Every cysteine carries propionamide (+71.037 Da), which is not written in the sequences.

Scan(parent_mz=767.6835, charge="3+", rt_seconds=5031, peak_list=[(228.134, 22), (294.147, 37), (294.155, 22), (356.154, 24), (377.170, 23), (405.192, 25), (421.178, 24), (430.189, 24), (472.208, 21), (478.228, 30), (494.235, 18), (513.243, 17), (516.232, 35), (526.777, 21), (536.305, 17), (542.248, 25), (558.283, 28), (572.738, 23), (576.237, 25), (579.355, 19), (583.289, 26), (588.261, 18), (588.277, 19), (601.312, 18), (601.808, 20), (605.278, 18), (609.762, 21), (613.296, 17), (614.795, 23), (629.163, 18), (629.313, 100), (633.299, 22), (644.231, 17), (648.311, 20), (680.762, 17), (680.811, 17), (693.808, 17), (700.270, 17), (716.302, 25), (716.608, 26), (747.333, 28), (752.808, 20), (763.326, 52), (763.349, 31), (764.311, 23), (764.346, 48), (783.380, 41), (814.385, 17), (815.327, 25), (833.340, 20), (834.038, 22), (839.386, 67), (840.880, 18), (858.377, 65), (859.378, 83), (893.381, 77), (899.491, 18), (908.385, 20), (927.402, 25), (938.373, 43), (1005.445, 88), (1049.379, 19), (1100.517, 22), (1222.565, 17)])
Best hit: AACAQLNDFLQEYGTQGCQV 90%
Elemental formula: C97H149N27O34S2 | Monoisotopic mass: 2300.0202 Da | Mass error: +3.7 ppm | Explained intensity: 23% | Residues whose order the peaks leave open: A1-Q5, N7-D8, L10-Y13, G14-T15, Q16-V20
Fragment annotation: y(5) (605.278), y(7) (763.349), b(5) (516.232), b(6) (629.313), b(8) (858.377), b(9) (1005.445), y(5)-17 (588.261), y(8)-18 (908.385), b(10)-18 (1100.517), internal-QEY (421.178)

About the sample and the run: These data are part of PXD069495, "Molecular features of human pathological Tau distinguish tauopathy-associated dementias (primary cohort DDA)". Derived from Homo sapiens. The sample: material: cerebral cortex; clinical group: Alzheimer disease; extract: sarkosyl-insoluble fraction. Enzyme: trypsin. Spectra from timsTOF Pro.